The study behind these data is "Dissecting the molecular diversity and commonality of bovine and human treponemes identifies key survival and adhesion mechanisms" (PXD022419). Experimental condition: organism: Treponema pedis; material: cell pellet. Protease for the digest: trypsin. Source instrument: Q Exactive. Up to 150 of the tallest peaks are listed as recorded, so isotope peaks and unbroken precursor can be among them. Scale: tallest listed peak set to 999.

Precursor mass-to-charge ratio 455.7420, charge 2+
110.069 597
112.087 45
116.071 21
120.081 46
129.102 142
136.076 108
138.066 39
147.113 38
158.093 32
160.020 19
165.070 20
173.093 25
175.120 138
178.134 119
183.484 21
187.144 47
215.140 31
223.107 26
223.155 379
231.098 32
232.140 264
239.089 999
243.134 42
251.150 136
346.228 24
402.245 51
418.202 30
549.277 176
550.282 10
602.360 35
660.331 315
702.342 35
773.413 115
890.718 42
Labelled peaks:
223.155  a2
660.331  y6
232.140  y2
175.120  y1
251.150  b2
773.413  y7
112.087  R-NH3 immonium
243.134  int. LE
158.093  y1-NH3
215.140  int. LE-CO
418.202  y4
346.228  b3-H2O
Possible sequences:
1. HILEADGR (confidence 0.99)
Modified residues: none
Chemical formula: C38H63N13O13
Theoretical neutral mass: 909.4668 Da
Precursor mass error: +2.9 ppm
Explained intensity: 37%
Backbone bonds with an ion: 5 of 7
Protein: Metallo-beta-lactamase (TPE_1734, S6A0J0)
Measured neutral mass: 909.469 Da
Stretches of unproven order: L3-E4, A5-D6